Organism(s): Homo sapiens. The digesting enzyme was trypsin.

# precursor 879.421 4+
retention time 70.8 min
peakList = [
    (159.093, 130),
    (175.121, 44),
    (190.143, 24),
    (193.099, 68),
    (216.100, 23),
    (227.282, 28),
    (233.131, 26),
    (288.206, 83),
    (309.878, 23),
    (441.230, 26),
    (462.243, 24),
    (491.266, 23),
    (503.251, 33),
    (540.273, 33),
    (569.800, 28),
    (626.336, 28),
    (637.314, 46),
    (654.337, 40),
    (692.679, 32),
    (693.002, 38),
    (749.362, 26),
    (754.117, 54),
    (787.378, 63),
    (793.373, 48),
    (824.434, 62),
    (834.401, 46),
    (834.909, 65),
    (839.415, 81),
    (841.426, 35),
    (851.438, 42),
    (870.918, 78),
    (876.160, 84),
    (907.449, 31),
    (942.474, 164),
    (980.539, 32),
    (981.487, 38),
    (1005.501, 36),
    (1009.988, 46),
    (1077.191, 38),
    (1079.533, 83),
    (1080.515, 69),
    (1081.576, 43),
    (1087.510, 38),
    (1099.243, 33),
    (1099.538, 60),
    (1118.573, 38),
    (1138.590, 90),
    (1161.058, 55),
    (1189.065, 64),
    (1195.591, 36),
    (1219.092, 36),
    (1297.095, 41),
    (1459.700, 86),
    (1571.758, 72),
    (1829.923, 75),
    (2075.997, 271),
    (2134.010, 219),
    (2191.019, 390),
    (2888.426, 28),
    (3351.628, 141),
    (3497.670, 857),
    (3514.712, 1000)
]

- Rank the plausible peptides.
  YPIEHGIITNWDDMEKIWH[Carbamidomethyl]HTFYNELR, high

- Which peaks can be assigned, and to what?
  {"159.093": "imm(W)", "175.121": "y1", "233.131": "a2", "288.206": "y2", "503.251": "b4", "540.273": "y8²⁺", "569.800": "b10²⁺", "637.314": "y9²⁺", "654.337": "b11-NH3²⁺", "841.426": "y6", "942.474": "y7", "1079.533": "y8", "1087.510": "y16-NH3²⁺", "1138.590": "b10", "1189.065": "y17²⁺", "1459.700": "y10", "1829.923": "y13", "2075.997": "y15", "2191.019": "y16", "3351.628": "y26", "3514.712": "parent"}

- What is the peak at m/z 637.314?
  m/z 637.314 is assigned as y9²⁺, that is, the last 9 residues (HHTFYNELR), charge 2+.

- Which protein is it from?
  Actin, alpha skeletal muscle (ACTA1, P68133), residues 71 to 97; the same sequence is also encoded elsewhere (other genes: 1).

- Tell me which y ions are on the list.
  y1, y2, y6, y7, y8, y9, y10, y13, y15, y16, y17 and y26.